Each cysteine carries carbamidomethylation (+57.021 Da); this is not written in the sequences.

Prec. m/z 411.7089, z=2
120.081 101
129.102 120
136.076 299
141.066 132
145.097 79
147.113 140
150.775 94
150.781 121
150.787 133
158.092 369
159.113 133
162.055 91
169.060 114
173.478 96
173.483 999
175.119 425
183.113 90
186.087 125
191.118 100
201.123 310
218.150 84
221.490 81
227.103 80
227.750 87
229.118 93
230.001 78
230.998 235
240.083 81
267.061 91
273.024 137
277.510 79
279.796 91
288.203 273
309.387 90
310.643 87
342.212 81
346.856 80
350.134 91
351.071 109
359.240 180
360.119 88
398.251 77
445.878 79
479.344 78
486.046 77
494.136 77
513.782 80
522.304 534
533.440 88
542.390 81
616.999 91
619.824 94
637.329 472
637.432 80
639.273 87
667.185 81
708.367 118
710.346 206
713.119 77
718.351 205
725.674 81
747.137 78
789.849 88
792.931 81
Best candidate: NADYALR [very strong]
Modified residues: none
Share of listed intensity explained: 33%
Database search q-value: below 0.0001
Source protein: SOUL heme-binding protein (CHLRE_11g467784v5, A0A2K3D804)
Measured neutral mass: 821.403 Da
Peak identities: y_1 (175.119) | y_2 (288.203) | y_3 (359.240) | y_4 (522.304) | y_5 (637.329) | y_6 (708.367) | b_2 (186.087) | y_3-17 (342.212) | b_2-17 (169.060) | a_2 (158.092) | internal ADY (350.134) | Y immonium (136.076)

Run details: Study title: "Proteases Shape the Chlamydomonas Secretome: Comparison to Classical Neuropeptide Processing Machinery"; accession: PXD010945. The sample comes from Chlamydomonas reinhardtii. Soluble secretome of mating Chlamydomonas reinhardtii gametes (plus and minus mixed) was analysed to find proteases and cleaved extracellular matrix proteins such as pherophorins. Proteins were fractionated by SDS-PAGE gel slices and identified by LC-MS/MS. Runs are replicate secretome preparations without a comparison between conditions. The sample: material: soluble secretome of mating gametes; extract: SDS-PAGE gel slice, tryptic digest. The digestion used trypsin. The spectra come from Orbitrap Fusion, and fragmentation was by HCD.